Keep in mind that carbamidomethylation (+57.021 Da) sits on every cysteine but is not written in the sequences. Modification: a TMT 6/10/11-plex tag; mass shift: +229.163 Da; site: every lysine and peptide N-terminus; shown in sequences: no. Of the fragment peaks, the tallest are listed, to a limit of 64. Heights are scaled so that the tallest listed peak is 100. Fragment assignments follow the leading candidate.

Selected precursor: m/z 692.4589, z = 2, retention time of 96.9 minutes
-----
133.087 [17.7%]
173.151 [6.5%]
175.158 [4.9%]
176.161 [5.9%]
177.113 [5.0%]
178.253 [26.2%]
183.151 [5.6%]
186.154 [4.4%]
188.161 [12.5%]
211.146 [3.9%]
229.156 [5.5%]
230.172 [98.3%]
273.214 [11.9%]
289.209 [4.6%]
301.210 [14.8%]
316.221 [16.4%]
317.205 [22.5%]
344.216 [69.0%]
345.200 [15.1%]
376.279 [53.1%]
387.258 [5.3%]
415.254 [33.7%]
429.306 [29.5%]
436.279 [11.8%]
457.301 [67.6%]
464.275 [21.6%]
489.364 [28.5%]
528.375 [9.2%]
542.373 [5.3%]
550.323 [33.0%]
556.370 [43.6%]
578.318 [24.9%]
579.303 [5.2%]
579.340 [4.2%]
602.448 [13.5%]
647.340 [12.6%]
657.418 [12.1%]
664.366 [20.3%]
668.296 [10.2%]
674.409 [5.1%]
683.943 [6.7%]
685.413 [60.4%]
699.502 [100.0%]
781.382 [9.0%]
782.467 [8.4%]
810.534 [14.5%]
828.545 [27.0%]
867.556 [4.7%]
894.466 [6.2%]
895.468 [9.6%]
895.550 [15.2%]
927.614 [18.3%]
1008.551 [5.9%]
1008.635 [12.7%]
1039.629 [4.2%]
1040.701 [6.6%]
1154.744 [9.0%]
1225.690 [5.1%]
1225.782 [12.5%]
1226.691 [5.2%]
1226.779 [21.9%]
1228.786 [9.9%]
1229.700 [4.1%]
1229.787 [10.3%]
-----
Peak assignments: 183.151: int. PL-CO, 211.146: int. PL, 230.172: cleaved tag, 316.221: a1, 344.216: b1, 376.279: y1, 429.306: a2, 457.301: b2, 489.364: y2, 528.375: a3, 556.370: b3, 602.448: y3, 657.418: a4, 683.943: p-NH3 2+, 685.413: b4, 699.502: y4, 782.467: b5, 810.534: y5-H2O, 828.545: y5, 867.556: a6, 895.550: b6, 927.614: y6, 1008.635: b7, 1040.701: y7
Suggested sequence: NLVEPLLK
Conf.: very strong
Mods: only the fixed ones | Formula: C59[13C]8H116N12[15N]2O16 | Mass error: +9.4 ppm | Intensity explained: 61% | From protein: Cell division protein FtsX (Dhaf_4741, B8FYY4) | Residues: 156-163 | Measured neutral mass: 1382.903 Da | Stretches of unproven order: none

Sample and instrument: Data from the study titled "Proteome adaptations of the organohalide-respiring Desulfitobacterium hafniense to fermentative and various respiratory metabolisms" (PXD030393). In terms of species, the sample is from Desulfitobacterium hafniense DCB-2. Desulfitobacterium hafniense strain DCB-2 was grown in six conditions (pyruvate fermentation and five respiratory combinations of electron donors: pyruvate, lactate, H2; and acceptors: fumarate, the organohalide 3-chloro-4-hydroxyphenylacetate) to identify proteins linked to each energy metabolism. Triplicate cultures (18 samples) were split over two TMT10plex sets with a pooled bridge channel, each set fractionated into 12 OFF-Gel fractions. Sample details: strain: DCB-2; material: cells; extract: OFF-Gel peptide fraction; fraction: 06. Digestion enzyme: trypsin. Spectra were recorded on Orbitrap Fusion Lumos using HCD fragmentation.